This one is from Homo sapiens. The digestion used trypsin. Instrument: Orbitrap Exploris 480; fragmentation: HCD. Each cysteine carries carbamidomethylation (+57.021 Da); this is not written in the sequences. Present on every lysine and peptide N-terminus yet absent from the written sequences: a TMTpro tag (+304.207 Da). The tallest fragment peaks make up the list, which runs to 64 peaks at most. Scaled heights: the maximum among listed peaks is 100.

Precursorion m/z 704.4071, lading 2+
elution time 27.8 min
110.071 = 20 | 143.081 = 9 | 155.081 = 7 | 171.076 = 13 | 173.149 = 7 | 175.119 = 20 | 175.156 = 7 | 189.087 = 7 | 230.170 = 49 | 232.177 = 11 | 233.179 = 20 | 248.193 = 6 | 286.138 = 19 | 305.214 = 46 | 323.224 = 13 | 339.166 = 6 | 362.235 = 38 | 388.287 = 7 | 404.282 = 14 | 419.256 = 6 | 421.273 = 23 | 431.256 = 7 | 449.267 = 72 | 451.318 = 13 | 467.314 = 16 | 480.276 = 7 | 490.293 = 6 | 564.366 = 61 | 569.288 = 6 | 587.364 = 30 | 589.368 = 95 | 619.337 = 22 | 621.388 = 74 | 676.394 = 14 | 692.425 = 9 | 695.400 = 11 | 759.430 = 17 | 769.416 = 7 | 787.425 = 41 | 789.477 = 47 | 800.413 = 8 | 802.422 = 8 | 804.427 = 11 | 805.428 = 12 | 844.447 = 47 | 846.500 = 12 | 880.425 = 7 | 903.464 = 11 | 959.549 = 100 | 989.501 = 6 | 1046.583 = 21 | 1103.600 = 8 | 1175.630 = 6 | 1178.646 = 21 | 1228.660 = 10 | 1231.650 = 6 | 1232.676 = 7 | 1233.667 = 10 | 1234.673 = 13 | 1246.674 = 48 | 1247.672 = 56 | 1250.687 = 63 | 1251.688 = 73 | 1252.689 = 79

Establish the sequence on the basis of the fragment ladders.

With m/z 704.4071 and charge 2+, the precursor has a neutral mass of 1406.800 Da.

The y-ion series, read from the C-terminus, with a start of 19.018 (water plus a proton):
y1 451.318: +432.300 = K(+304.21)
y2 564.366: +113.048 = P(+15.99)
y3 621.388: +57.022 = G
y4 692.425: +71.037 = A
y5 789.477: +97.052 = P
y6 846.500: +57.023 = G
y7 959.549: +113.049 = P(+15.99)
y8 1046.583: +87.034 = S
MH+ - last y ion: 361.22 = G with the terminal +304.21

b series, read from the N-terminus, beginning at a proton (1.007):
b1 362.235: +361.228 = G with the terminal +304.21
b2 449.267: +87.032 = S
b? 619.337: +170.070 = a stretch that the mass alone does not identify
b? 787.425: +168.088 = possibly A + P
b? 844.447: +57.022 = G
The gap from the last b ion to the whole peptide (MH+, less water) is 545.35, which corresponds to a stretch that the mass alone does not identify

The matched peptide is GSP[Oxidation]GPAGP[Oxidation]K, calculated mass 1406.801 Da.

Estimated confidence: 90%
Ions assigned:
959.549: y(7)
621.388: y(3)
449.267: b(2)
564.366: y(2)
789.477: y(5)
844.447: b(7)
305.214: whole tag
787.425: b(6)
362.235: b(1)
421.273: a(2)
619.337: b(4)
1046.583: y(8)
759.430: a(6)
451.318: y(1)
846.500: y(6)
695.400: parent-H2O(2+)
692.425: y(4)
769.416: b(6)-H2O
431.256: b(2)-H2O
480.276: y(7)(2+)
339.166: internal P[Oxidation]GPA